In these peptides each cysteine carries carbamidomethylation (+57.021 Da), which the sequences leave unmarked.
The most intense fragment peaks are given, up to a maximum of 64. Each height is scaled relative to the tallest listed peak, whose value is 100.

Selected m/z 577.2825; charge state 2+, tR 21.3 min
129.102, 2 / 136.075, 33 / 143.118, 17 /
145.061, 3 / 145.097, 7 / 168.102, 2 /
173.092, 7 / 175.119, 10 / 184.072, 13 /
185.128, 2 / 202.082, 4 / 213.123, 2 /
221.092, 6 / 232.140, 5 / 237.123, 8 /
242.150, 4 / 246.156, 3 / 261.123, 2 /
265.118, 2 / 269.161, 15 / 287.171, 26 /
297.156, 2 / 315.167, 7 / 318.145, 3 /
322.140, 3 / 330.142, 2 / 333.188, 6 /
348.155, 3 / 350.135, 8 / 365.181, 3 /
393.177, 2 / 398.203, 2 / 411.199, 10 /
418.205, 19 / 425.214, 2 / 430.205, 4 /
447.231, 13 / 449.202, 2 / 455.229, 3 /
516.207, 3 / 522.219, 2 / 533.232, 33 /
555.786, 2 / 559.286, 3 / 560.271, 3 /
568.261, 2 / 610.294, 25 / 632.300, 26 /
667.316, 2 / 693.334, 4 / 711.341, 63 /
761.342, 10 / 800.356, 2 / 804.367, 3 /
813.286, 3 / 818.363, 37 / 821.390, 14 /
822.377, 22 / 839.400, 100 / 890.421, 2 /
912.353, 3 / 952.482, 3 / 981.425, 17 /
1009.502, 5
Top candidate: GSGIQTYNSAR
Assignment confidence: 0.99
Calculated mass: 1152.5523 Da | Error: -1.6 ppm | Backbone bonds with an ion: 9 of 10 | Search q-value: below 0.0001 | Order not fixed by the main ion series: G1-S2
Interpreted peaks: 136.08 is immonium Y, 145.06 is b2+, 175.12 is y1+, 184.07 is b3-H2O+, 202.08 is b3+, 237.12 is internal TY-CO, 242.15 is internal IQ, 246.16 is y2+, 265.12 is internal TY, 287.17 is a4+, 297.16 is b4-H2O+, 315.17 is b4+, 333.19 is y3+, 393.18 is internal QTY, 411.20 is y7-H2O++, 425.21 is b5-H2O+, 430.21 is y4-NH3+, 447.23 is y4+, 610.29 is y5+, 693.33 is y6-H2O+, 711.34 is y6+, 822.38 is y7-NH3+, 839.40 is y7+, 952.48 is y8+, 1009.50 is y9+

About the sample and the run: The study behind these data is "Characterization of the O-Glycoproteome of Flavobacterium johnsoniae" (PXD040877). Sample origin: Flavobacterium johnsoniae UW101. Recorded for this sample: strain: UW101; extract: SDS-PAGE gel bands, trypsin digest. The proteins were cleaved with trypsin. Instrument for these spectra: Orbitrap Fusion Lumos.